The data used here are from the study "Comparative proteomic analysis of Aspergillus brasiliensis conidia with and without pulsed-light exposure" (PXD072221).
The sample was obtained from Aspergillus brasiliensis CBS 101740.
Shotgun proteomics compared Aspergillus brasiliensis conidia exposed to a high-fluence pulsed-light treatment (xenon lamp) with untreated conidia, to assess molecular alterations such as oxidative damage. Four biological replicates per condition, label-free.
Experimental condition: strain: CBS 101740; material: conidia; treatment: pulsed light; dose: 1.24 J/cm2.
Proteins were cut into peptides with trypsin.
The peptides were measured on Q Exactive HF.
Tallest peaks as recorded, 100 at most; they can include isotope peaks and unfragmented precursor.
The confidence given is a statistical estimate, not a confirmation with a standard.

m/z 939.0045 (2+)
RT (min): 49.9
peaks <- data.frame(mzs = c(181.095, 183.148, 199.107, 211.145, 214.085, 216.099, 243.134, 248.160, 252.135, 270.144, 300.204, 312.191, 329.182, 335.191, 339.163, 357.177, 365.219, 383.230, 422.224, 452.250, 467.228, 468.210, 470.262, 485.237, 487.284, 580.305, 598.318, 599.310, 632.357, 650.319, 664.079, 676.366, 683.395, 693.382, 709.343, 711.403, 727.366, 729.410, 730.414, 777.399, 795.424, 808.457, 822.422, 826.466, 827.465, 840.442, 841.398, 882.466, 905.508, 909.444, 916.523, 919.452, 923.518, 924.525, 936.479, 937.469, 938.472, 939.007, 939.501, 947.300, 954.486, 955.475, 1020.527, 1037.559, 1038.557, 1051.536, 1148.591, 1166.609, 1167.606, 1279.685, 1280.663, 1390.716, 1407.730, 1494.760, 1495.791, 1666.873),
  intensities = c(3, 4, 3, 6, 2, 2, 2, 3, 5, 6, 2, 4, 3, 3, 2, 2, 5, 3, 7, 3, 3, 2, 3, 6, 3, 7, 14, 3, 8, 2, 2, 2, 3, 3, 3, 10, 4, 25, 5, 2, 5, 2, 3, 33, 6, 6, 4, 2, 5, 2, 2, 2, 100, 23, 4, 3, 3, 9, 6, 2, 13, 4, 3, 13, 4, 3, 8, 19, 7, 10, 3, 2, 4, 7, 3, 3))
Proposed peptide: LPTASQIENPPPPLSSTK
How sure: 99%
PTMs: none
Chemical formula: C83H137N21O28
Monoisotopic mass: 1875.9942 Da
Bond coverage: 15 of 17
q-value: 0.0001
From protein: Sphingolipid long chain base-responsive protein PIL1 (ASPBRDRAFT_673367, A0A1L9UMG1)
Position in protein: 12-29
Neutral mass: 1875.994 Da
Order taken from the database: P13-L14, T17-K18
Peak labels: 181.095 int(PT-H2O), 183.148 a2, 199.107 int(PT), 211.145 b2, 216.099 int(SQ), 243.134 int(IE), 248.160 y2, 252.135 int(PTA-H2O), 270.144 int(PTA), 312.191 b3, 329.182 int(SQI), 335.191 y3, 339.163 int(IEN-H2O), 357.177 int(IEN), 365.219 b4-H2O, 383.230 b4, 422.224 y4, 452.250 b5-H2O, 470.262 b5, 485.237 int(QIEN), 580.305 b6-H2O, 598.318 b6, 632.357 y6, 693.382 b7-H2O, 711.403 b7, 729.410 y7, 730.414 y7 M+1, 808.457 y8-H2O, 822.422 b8-H2O, 826.466 y8, 827.465 y8 M+1, 840.442 b8, 882.466 y17++, 905.508 y9-H2O, 923.518 y9, 924.525 y9 M+1, 936.479 b9-H2O, 939.007 precursor++, 939.501 precursor++ M+1, 954.486 b9, 1020.527 y10-NH3, 1037.559 y10, 1038.557 y10 M+1, 1051.536 b10, 1148.591 b11, 1166.609 y11, 1167.606 y11 M+1, 1279.685 y12, 1390.716 y13-NH3, 1407.730 y13, 1494.760 y14, 1666.873 y16